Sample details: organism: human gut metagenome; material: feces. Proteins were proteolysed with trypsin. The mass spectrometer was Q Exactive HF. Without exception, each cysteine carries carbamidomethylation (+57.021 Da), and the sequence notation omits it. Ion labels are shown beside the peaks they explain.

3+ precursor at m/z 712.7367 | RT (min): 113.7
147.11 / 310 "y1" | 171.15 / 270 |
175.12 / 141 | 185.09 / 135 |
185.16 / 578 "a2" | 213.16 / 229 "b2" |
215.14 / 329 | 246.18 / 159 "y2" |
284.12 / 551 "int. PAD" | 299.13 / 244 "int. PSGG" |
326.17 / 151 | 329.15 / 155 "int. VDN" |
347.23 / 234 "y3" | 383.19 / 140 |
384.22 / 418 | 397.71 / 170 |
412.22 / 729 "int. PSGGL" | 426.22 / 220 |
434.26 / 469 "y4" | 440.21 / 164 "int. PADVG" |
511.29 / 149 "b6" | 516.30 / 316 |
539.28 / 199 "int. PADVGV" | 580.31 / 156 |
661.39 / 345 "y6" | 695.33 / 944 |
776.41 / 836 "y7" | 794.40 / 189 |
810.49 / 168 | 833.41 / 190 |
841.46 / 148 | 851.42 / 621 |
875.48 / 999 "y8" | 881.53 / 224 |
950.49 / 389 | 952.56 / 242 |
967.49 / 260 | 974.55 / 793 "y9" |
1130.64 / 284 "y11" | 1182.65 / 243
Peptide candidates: {"IVPSGGLPADVGVVVDNISTVK": "high"}
Chemical formula: C95H162N24O31
Monoisotopic mass: 2135.1838 Da